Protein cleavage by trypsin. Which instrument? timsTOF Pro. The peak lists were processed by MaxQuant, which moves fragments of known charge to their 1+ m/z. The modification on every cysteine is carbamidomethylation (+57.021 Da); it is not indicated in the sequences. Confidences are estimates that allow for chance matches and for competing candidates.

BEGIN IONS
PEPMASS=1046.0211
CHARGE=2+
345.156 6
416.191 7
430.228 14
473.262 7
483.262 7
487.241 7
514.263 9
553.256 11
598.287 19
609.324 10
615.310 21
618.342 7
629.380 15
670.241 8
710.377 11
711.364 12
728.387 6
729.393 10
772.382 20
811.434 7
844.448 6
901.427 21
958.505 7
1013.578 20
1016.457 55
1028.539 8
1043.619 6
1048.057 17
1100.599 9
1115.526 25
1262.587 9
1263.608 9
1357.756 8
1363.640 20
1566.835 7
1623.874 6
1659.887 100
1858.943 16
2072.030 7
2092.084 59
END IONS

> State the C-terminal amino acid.
K (lysine).

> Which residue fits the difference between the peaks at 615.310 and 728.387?
The separation is 113.077, consistent with leucine or isoleucine (L/I) at residue mass 113.084.

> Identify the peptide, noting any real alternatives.
1. NTLTGGALTFVN[Deamidated]EYFDLSK, 0.99

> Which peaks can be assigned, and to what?
y5 at 609.324 | y6 at 772.382 | y7 at 901.427 | y8 at 1016.457 | y9 at 1115.526 | y10 at 1262.587 | y11 at 1363.640 | b4 at 430.228 | b7 at 615.310 | b8 at 728.387 | b7-NH3 at 598.287 | b8-H2O at 710.377 | b8-NH3 at 711.364 | b9-H2O at 811.434 | b10-H2O at 958.505

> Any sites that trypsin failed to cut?
None were missed.